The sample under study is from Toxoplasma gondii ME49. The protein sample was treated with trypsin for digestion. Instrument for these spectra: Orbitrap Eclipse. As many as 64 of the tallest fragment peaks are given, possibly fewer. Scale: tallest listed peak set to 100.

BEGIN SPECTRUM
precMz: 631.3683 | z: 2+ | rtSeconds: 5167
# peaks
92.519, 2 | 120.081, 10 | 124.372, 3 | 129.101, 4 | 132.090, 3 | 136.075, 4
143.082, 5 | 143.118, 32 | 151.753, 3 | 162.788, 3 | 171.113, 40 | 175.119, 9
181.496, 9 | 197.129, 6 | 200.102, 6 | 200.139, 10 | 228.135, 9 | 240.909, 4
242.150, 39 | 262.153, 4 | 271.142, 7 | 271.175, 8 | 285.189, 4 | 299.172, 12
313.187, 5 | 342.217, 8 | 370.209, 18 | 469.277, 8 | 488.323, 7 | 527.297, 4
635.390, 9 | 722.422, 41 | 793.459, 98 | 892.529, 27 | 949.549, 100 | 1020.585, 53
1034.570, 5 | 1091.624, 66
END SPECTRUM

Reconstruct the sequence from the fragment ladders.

Precursor m/z 631.3683 at 2+ works out to 1260.722 Da neutral mass.

y series, C-terminal residue first, counted from water plus a proton (19.018):
y1 175.119: +156.101 = R
y2 262.153: +87.034 = S
y4 488.323: +226.170 = tentatively L/I + L/I
y5 635.390: +147.067 = F
y6 722.422: +87.032 = S
y7 793.459: +71.037 = A
y8 892.529: +99.070 = V
y9 949.549: +57.020 = G
y10 1020.585: +71.036 = A
y11 1091.624: +71.039 = A
Subtracting the last y ion from MH+: 170.11 = a gap that fits A + V, or G + L/I (order open)

b ions: N-terminus first, starting mass one proton (1.007):
b2 171.113: +170.106 = a gap that fits A + V, or G + L/I (order open)
b3 242.150: +71.037 = A
b4 313.187: +71.037 = A
b5 370.209: +57.022 = G
b6 469.277: +99.068 = V

That gives [170.106]AAGVASF[226.170]SR; these steps do not settle the rest.

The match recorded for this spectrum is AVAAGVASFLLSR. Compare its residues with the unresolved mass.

- AV: calculated 170.106, observed 170.106
- LL: calculated 226.168, observed 226.170
Its calculated mass is 1260.719 Da, and the precursor gives 1260.722.

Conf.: near certain, 99%
Fragment matches: 120.081 Imm-F, 143.082 int. AA, 143.118 a2, 171.113 b2, 175.119 y1, 200.102 int. AAG, 228.135 int. AGV, 242.150 b3, 262.153 y2, 299.172 int. VAAG, 313.187 b4, 342.217 a5, 370.209 b5, 469.277 b6, 488.323 y4, 635.390 y5, 722.422 y6, 793.459 y7, 892.529 y8, 949.549 y9, 1020.585 y10, 1091.624 y11